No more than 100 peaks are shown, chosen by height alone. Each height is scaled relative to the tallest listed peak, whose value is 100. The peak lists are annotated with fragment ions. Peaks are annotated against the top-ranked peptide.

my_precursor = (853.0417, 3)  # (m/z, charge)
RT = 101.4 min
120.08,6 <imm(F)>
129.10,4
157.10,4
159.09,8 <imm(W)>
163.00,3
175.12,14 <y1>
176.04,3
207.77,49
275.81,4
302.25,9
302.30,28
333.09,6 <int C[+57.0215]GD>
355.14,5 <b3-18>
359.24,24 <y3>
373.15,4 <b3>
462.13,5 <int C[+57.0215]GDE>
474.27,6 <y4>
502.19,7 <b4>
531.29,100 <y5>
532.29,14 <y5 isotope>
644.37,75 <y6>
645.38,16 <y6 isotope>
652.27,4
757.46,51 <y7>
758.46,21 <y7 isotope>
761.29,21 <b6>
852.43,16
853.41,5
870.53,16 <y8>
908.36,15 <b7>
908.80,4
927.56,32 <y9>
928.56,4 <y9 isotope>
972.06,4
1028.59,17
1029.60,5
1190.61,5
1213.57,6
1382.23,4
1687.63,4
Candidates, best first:
1. EGWEC[+57.0215]VFC[+57.0215]GDEC[+57.0215]TGLLLGDLAR (99%)
Molecular formula: C108H165N29O37S3 | Precursor mass error: -2.0 ppm | Matched intensity: 71% | Bonds covered: 12 of 21 | Precursor neutral mass: 2556.103 Da

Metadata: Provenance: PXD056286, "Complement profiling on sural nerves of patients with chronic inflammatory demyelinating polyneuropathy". Organism: Homo sapiens. Conditions of this sample: material: sural nerve. The peptides come from proteins digested with trypsin. Acquisition: HCD on Q Exactive HF.